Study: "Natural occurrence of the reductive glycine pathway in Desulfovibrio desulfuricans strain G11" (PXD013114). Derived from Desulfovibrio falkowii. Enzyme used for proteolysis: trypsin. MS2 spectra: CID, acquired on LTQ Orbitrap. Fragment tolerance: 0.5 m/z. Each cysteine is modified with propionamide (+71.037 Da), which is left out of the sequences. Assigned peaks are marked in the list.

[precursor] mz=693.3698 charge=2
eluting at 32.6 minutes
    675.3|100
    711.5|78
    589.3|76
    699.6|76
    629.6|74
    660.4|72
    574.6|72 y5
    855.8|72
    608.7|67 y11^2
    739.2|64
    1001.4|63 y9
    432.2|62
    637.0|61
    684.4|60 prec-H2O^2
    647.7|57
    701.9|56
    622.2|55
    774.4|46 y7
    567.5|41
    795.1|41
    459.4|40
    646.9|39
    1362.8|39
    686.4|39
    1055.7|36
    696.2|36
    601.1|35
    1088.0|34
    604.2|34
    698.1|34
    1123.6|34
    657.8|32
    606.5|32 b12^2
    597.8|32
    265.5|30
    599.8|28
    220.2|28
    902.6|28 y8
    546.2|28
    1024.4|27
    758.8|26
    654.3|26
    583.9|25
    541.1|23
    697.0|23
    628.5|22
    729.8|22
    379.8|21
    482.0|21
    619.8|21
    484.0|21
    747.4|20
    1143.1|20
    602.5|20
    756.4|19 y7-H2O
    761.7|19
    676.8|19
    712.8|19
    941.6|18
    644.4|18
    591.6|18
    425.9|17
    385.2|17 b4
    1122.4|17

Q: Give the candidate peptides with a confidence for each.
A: VADVVQAEGDKVR, 0.98

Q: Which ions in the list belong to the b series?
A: b4 and b12.

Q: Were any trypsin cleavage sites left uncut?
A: Count: 1. Location: after K11.

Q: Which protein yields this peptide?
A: FAD-dependent oxidoreductase (Defa_00580, A0ABQ0E4D7), residues 312 to 324.